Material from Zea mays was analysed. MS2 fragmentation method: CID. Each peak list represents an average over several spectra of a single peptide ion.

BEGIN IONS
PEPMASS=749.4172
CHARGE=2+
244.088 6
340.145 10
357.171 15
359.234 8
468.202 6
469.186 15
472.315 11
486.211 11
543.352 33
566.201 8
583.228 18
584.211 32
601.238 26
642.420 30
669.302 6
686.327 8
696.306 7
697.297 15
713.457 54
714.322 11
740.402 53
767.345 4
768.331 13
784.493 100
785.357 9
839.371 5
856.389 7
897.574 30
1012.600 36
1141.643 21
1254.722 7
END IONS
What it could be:
1. QDLEDIAAVALALR 0.99
Modified residues: none
Elemental formula: C65H112N18O22
Matched intensity: 98%
Residues whose order the peaks leave open: Q1-D2, A12-R14
Peak annotations: 244.09 -> b2 | 340.15 -> b3-NH3 | 357.17 -> b3 | 359.23 -> y3 | 468.20 -> b4-H2O | 469.19 -> b4-NH3 | 472.32 -> y4 | 486.21 -> b4 | 543.35 -> y5 | 583.23 -> b5-H2O | 584.21 -> b5-NH3 | 601.24 -> b5 | 642.42 -> y6 | 686.33 -> a6 | 696.31 -> b6-H2O | 697.30 -> b6-NH3 | 713.46 -> y7 | 714.32 -> b6 | 740.40 -> precursor-H2O^2 | 767.35 -> b7-H2O | 768.33 -> b7-NH3 | 784.49 -> y8 | 785.36 -> b7 | 839.37 -> b8-NH3 | 856.39 -> b8 | 897.57 -> y9 | 1012.60 -> y10 | 1141.64 -> y11 | 1254.72 -> y12